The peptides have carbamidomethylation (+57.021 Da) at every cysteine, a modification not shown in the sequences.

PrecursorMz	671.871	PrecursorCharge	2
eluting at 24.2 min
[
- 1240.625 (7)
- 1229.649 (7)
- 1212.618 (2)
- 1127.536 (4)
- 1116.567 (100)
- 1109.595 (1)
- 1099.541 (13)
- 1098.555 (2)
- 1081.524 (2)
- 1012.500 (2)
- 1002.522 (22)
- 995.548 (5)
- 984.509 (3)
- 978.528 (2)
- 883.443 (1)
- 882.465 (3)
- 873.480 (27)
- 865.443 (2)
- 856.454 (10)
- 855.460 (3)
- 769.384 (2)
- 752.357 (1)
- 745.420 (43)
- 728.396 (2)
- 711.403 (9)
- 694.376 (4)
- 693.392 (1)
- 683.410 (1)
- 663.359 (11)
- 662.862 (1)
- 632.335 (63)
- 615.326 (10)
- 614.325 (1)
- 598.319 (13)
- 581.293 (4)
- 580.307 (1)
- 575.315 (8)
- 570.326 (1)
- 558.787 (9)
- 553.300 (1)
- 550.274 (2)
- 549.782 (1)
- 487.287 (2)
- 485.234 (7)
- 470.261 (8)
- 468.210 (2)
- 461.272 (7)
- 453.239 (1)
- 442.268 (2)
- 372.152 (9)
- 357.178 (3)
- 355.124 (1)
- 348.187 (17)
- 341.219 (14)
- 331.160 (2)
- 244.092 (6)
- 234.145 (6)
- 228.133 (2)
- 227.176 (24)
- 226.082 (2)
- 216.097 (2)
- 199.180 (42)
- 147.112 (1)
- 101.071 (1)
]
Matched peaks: 147.11 -> y1; 234.15 -> y2; 348.19 -> y3; 461.27 -> y4; 575.32 -> y5; 632.34 -> y6; 745.42 -> y7; 873.48 -> y8; 1002.52 -> y9; 1116.57 -> y10; 558.79 -> y10^2; 1229.65 -> y11; 615.33 -> y11^2; 227.18 -> b2; 341.22 -> b3; 470.26 -> b4; 598.32 -> b5; 711.40 -> b6; 882.47 -> b8; 995.55 -> b9; 1109.60 -> b10; 331.16 -> y3-NH3; 614.33 -> y6-H2O; 728.40 -> y7-NH3; 855.46 -> y8-H2O; 856.45 -> y8-NH3; 984.51 -> y9-H2O; 1098.56 -> y10-H2O; 1099.54 -> y10-NH3; 549.78 -> y10-H2O^2; 550.27 -> y10-NH3^2; 1212.62 -> y11-NH3; 453.24 -> b4-NH3; 580.31 -> b5-H2O; 581.29 -> b5-NH3; 693.39 -> b6-H2O; 694.38 -> b6-NH3; 865.44 -> b8-NH3; 978.53 -> b9-NH3; 199.18 -> a2; 442.27 -> a4; 570.33 -> a5; 683.41 -> a6; 662.86 -> precursor-H2O^2; 663.36 -> precursor-NH3^2; 216.10 -> NE-CO internal; 226.08 -> NE-H2O internal; 228.13 -> IN internal; 244.09 -> NE internal; 357.18 -> INE internal; 372.15 -> NEQ internal; 485.23 -> INEQ internal; 101.07 -> imm. Q
Candidate: IINEQLGNINSK - confident, 99%
PTMs: none; Chemical formula: C57H99N17O20; Intensity explained: 95%; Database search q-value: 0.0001; Order not fixed by the main ion series: none

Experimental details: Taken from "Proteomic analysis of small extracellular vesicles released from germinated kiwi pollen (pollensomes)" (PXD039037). The sample originates from Actinidia chinensis. Conditions of this sample: material: extracellular vesicles from pollen; treatment: germinated pollen; medium: germination medium (10% sucrose, boric acid, calcium nitrate). Enzymatic digestion was performed using trypsin. The instrument was TripleTOF 6600.